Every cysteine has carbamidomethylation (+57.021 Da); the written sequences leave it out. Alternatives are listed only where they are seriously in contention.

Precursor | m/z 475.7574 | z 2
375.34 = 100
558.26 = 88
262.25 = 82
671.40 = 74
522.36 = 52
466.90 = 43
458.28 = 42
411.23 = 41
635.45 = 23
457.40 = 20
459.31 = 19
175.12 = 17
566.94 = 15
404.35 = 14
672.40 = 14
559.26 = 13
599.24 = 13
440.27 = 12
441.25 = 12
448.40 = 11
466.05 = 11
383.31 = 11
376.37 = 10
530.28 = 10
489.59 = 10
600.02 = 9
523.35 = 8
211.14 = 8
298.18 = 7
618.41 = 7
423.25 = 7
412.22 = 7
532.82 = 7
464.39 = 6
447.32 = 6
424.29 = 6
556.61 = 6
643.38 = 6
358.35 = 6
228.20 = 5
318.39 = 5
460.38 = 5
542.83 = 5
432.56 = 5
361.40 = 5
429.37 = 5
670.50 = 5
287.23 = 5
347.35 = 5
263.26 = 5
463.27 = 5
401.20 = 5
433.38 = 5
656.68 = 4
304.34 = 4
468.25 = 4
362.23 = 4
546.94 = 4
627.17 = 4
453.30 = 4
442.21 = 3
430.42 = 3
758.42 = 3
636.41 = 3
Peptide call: EWLFISR - very strong
PTMs: none
Molecular formula: C46H67N11O11
Theoretical neutral mass: 949.5022 Da
Error: -2.0 ppm
Backbone bonds with an ion: 5 of 6
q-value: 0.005
Observed mass: 949.500 Da
Order not fixed by the main ion series: E1-W2
Fragment matches: 175.12: y1, 262.25: y2, 298.18: b2-H2O, 358.35: y3-NH3, 375.34: y3, 376.37: y3 isotope, 401.20: a3, 411.23: b3-H2O or y6^2+, 429.37: b3, 466.90: precursor-H2O^2+, 522.36: y4, 523.35: y4 isotope, 558.26: b4-H2O, 559.26: b4-H2O isotope, 618.41: y5-NH3, 635.45: y5, 636.41: y5 isotope, 671.40: b5-H2O, 672.40: b5-H2O isotope, 758.42: b6-H2O

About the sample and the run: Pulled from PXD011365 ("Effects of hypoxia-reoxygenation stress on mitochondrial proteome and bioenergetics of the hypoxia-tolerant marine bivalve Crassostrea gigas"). Sample origin: Magallana gigas. Experimental condition: material: gill mitochondria; extract: phosphoprotein-enriched mitochondrial proteins. Digestion enzyme: trypsin. Fragment masses are of low resolution, good to about 0.5 m/z.